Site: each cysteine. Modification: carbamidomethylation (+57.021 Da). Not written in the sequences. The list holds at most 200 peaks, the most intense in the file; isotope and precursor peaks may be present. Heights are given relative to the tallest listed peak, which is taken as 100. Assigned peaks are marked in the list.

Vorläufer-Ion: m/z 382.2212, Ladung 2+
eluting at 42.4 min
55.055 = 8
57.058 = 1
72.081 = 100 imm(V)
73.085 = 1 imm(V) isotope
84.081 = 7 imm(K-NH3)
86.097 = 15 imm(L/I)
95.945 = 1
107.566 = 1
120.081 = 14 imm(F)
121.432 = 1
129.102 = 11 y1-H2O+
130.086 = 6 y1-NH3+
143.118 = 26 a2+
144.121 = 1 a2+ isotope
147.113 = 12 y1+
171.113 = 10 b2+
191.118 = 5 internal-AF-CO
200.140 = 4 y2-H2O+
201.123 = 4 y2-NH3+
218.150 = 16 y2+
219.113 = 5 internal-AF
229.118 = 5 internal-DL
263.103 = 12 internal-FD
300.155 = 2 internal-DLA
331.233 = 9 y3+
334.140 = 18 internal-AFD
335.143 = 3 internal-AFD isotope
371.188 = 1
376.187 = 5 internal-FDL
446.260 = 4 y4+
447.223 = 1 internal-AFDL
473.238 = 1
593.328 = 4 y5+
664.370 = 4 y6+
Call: VAFDLAK (secure)
Mods: none | Precursor error: +0.3 ppm | Cleavages seen: 6 of 6 | Observed mass: 762.428 Da

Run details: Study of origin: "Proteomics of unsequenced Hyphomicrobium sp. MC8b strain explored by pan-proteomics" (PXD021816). Origin (species): Hyphomicrobium sp. MC8b. The protease here was trypsin. MS/MS acquired on Q Exactive HF.